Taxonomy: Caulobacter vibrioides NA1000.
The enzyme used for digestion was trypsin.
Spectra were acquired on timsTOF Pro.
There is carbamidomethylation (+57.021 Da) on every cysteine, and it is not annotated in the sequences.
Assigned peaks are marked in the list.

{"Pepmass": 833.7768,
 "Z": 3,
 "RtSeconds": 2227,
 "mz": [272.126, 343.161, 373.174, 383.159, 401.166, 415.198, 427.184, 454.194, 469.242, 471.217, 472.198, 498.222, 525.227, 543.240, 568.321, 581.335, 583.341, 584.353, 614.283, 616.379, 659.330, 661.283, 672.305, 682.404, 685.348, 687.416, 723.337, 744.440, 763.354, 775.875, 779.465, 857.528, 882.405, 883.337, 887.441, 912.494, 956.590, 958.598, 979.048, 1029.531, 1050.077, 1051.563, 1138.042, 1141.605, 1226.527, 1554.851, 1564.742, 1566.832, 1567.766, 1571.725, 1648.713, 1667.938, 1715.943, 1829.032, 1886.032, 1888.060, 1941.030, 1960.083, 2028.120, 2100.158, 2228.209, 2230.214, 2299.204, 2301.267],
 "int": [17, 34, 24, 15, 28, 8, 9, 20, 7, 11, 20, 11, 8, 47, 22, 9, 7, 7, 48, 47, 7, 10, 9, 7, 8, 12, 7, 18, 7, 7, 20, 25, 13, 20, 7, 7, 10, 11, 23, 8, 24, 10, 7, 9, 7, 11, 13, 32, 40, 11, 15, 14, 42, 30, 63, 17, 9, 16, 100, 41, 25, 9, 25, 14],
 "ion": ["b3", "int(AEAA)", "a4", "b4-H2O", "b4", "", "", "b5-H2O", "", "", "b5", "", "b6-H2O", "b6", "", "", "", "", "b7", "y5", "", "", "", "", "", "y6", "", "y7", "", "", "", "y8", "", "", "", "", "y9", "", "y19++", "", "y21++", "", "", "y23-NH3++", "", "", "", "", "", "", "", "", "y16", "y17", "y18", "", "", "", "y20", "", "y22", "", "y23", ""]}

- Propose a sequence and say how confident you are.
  {"AEAEAAAGITDTTNQVVIGAPFKPK": "very strong"}